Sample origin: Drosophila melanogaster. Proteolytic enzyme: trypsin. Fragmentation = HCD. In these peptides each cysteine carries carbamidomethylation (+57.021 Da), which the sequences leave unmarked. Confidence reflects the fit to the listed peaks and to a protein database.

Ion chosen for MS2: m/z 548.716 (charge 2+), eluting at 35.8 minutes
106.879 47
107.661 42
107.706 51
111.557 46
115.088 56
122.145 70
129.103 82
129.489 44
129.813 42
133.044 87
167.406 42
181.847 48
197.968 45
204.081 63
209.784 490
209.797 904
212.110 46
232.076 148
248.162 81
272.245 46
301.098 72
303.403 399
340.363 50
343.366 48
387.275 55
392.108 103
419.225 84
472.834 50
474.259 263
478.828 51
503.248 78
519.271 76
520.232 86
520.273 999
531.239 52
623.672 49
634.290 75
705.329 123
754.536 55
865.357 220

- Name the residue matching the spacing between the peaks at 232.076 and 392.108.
  Taking the difference yields 160.032, in agreement with cysteine (C) with carbamidomethylation, residue mass 160.031.

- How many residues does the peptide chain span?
  9 residues in total.

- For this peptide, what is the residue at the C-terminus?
  That is lysine (K).

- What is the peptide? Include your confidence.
  - ACCACPETK (confident)

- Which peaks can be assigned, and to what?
  248.162,y2 +TK
474.259,y4 +PE
634.290,y5 +C
705.329,y6 +A
865.357,y7 +C
232.076,b2 +AC
392.108,b3 +C
129.103,y1-H2O
204.081,a2
133.044,imm. C(cam)

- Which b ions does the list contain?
  b2 and b3.

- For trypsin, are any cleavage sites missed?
  There are none.

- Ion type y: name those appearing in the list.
  y2, y4, y5, y6 and y7.